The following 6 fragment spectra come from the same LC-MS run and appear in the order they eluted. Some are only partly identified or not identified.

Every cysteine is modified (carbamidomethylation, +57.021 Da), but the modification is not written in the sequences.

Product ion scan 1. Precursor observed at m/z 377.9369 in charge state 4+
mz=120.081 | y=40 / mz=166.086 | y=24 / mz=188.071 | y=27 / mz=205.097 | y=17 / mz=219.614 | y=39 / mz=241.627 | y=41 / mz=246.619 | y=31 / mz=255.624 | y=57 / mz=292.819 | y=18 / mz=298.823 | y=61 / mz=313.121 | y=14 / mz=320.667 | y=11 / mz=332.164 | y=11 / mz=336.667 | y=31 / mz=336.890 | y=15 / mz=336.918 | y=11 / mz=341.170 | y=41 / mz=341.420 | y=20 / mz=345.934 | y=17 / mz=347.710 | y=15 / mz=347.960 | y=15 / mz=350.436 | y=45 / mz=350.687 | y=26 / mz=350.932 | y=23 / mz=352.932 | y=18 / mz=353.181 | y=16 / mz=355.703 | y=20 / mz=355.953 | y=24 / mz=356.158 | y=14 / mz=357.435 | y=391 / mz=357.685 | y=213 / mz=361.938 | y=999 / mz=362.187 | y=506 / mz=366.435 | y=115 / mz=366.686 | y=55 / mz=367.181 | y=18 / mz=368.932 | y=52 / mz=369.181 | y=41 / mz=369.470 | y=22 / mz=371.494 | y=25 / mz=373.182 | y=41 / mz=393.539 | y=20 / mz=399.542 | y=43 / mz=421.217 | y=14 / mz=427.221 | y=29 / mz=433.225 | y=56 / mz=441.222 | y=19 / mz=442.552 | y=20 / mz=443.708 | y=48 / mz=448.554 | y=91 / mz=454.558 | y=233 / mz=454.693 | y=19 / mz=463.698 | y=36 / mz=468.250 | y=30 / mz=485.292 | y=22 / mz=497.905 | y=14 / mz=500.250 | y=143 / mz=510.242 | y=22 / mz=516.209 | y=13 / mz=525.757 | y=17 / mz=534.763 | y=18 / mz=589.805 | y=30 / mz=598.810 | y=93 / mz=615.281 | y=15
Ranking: {"TRDHIRDSSKM[+15.9949]F": 0.99}
Ions assigned: 166.09 [y_1] | 313.12 [y_2] | 615.28 [y_5] | 443.71 [y_7(2+)] | 500.25 [y_8(2+)] | 373.18 [b_3] | 510.24 [b_4] | 255.62 [b_4(2+)] | 298.82 [b_7(3+)] | 534.76 [b_9(2+)] | 598.81 [b_10(2+)] | 399.54 [b_10(3+)] | 448.55 [b_11(3+)] | 468.25 [y_8-64(2+)] | 356.16 [b_3-17] | 246.62 [b_4-18(2+)] | 525.76 [b_9-18(2+)] | 589.81 [b_10-18(2+)] | 361.94 [precursor-64(4+)] | 120.08 [imm. F] | 362.19 [precursor-64(4+) iso1]

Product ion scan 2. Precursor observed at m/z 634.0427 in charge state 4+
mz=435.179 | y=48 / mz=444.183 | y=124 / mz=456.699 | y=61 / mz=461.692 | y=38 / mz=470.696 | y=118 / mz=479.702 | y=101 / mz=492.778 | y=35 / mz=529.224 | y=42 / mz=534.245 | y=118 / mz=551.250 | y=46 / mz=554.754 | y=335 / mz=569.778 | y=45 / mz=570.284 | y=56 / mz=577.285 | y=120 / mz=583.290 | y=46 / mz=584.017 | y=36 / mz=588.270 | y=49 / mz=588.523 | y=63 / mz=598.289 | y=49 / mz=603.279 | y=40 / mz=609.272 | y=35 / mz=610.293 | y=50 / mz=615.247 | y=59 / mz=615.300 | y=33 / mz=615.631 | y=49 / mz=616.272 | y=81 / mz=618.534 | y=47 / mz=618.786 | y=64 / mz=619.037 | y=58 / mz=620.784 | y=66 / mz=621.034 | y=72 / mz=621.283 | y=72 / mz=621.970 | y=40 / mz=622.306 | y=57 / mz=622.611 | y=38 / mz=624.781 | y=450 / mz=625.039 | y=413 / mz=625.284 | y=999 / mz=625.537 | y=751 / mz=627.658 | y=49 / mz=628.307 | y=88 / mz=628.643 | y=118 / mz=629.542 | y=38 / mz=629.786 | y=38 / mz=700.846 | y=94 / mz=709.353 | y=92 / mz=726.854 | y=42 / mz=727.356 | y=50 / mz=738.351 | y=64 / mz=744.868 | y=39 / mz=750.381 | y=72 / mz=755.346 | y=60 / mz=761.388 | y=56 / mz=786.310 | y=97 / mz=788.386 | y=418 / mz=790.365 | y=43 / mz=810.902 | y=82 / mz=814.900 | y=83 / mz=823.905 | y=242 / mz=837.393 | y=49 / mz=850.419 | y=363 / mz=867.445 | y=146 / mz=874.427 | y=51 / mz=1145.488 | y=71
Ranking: {"NRDGGDGNTASAPQPKKEAAEGESF": 0.90}
Ions assigned: 709.35 [y_13(2+)] | 744.87 [y_14(2+)] | 788.39 [y_15(2+)] | 823.91 [y_16(2+)] | 874.43 [y_17(2+)] | 583.29 [y_17(3+)] | 615.25 [b_6] | 786.31 [b_8] | 444.18 [b_9(2+)] | 479.70 [b_10(2+)] | 814.90 [y_16-18(2+)] | 435.18 [b_9-18(2+)] | 470.70 [b_10-18(2+)] | 629.54 [precursor-18(4+)] | 629.79 [precursor-17(4+)]

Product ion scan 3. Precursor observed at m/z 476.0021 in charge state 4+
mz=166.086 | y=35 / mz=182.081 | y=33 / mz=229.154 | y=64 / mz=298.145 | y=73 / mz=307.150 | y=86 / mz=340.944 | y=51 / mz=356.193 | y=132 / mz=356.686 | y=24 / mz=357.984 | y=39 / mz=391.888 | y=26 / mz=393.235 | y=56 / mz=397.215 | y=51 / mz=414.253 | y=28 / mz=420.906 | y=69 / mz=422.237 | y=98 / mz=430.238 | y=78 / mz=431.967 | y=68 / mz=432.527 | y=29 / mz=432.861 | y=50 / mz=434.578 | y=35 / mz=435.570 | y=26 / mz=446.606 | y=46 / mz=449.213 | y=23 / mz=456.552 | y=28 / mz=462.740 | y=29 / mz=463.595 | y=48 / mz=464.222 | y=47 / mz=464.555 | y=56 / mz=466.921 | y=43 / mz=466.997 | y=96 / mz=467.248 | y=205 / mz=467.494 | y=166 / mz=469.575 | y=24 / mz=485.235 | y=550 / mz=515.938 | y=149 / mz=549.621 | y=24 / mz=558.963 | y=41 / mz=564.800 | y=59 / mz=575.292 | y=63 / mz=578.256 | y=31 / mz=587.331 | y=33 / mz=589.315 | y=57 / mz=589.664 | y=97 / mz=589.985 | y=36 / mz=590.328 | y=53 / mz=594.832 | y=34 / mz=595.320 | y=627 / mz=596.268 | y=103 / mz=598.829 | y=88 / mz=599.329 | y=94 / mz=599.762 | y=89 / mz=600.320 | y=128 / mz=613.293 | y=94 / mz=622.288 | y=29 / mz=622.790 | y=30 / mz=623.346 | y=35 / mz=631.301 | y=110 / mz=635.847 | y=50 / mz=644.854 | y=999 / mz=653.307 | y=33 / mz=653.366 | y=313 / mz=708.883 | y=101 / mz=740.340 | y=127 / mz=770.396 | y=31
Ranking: {"IIRSINHPEEVQETVH": 0.90}
Ions assigned: 356.19 [y_3] | 485.24 [y_4] | 613.29 [y_5] | 307.15 [y_5(2+)] | 356.69 [y_6(2+)] | 595.32 [b_10(2+)] | 397.22 [b_10(3+)] | 644.85 [b_11(2+)] | 430.24 [b_11(3+)] | 708.88 [b_12(2+)] | 515.94 [b_13(3+)] | 549.62 [b_14(3+)] | 596.27 [y_5-17] | 298.15 [y_5-18(2+)] | 635.85 [b_11-18(2+)]

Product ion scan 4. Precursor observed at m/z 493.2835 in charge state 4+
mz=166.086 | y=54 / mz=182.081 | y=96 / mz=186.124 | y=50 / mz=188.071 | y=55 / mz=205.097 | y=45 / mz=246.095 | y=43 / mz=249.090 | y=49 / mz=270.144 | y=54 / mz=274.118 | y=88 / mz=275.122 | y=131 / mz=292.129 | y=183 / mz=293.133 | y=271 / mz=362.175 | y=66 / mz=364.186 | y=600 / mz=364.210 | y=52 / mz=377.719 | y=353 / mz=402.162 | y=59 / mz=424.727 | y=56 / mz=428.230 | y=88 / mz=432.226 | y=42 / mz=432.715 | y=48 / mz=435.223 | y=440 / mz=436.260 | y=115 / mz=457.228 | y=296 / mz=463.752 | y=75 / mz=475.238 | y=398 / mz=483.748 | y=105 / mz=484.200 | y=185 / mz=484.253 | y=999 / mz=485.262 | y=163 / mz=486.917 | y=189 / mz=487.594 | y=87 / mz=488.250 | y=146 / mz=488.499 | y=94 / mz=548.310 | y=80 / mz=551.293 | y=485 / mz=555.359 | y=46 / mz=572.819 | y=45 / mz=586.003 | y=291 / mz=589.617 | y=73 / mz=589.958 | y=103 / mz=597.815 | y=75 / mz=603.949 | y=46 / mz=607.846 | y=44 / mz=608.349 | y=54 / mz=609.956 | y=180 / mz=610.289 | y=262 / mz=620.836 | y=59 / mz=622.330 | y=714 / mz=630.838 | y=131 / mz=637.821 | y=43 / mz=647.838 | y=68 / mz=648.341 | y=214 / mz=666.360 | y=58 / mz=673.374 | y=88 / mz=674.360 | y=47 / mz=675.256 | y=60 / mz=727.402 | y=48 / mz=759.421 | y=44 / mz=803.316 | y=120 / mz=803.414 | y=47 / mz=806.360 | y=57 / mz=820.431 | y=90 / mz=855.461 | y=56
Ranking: none found

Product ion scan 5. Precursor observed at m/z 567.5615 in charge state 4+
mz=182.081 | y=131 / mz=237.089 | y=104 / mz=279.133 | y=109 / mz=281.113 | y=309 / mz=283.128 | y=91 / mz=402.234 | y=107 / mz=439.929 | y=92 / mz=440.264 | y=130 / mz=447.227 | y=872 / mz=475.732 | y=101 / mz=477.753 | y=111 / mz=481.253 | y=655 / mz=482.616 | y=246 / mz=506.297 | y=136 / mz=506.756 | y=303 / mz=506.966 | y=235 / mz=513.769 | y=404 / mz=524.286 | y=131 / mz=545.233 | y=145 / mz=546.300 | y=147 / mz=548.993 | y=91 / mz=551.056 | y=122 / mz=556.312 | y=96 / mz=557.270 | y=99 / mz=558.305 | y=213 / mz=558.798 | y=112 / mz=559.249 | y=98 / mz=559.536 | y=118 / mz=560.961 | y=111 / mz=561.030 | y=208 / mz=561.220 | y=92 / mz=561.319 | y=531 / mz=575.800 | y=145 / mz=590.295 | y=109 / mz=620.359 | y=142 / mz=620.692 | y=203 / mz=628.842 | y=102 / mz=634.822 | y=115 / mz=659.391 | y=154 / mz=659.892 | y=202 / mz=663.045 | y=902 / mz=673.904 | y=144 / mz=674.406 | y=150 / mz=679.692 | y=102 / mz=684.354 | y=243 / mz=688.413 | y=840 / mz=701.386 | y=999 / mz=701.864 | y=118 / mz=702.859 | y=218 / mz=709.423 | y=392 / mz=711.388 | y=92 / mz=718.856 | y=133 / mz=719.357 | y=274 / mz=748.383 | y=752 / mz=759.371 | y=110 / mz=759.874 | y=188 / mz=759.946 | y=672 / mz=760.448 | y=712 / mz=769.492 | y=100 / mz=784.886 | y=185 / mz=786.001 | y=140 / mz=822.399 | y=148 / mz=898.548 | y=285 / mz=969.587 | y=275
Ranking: {"VAAARQRSGLPPIQAKDVQDF": 0.75}
Ions assigned: 281.11 [y_2] | 822.40 [y_7] | 475.73 [y_8(2+)] | 402.23 [b_12(3+)] | 659.39 [b_13(2+)] | 439.93 [b_13(3+)] | 482.62 [b_14(3+)] | 506.30 [b_15(3+)] | 548.99 [b_16(3+)] | 620.36 [b_18(3+)] | 663.05 [b_19(3+)] | 701.39 [b_20(3+)] | 440.26 [b_13(3+) iso1] | 620.69 [b_18(3+) iso1] | 659.89 [b_13(2+) iso1]

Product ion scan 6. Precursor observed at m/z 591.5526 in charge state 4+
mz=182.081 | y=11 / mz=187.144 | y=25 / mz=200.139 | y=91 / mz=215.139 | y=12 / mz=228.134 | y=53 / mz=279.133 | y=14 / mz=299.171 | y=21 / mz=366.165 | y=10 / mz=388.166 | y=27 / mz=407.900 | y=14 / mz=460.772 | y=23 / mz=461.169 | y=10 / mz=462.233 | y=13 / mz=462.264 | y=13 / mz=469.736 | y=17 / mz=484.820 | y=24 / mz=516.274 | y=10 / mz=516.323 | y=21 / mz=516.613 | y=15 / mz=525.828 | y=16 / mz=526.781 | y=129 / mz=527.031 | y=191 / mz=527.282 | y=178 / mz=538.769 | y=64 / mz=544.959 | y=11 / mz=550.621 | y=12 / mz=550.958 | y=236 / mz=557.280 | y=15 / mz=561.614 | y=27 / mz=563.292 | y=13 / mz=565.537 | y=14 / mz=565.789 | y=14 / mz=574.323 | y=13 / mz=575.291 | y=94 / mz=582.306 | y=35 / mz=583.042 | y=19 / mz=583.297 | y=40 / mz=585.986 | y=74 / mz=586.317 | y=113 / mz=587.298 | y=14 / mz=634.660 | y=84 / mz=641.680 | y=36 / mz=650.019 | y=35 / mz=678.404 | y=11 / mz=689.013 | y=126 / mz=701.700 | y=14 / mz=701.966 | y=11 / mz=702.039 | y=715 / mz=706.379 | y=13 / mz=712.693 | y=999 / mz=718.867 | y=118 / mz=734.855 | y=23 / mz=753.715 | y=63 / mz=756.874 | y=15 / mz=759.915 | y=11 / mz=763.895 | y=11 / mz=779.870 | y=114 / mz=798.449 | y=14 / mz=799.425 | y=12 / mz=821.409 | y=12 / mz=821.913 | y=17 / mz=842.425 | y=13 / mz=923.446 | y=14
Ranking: {"NIAYPATGCQKKLEVDDEAKL": 0.60}
Ions assigned: 634.66 [y_17(3+)] | 689.01 [y_18(3+)] | 712.69 [y_19(3+)] | 228.13 [b_2] | 299.17 [b_3] | 462.23 [b_4] | 200.14 [a_2] | 587.30 [precursor-17(4+)]

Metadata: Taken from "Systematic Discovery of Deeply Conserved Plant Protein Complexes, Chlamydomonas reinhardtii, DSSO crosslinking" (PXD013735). The sample derives from Chlamydomonas reinhardtii. Conditions of this sample: run type: fraction series; strain: UTEX 90; material: whole-cell native extract; treatment: DSSO crosslinking (0.5 mM, 1 hour); extract: size exclusion chromatography fraction of native extract; fraction: SEC fraction 13. Digested with chymotrypsin. The fragmentation method was CID, and the measurements were made on Orbitrap Fusion Lumos.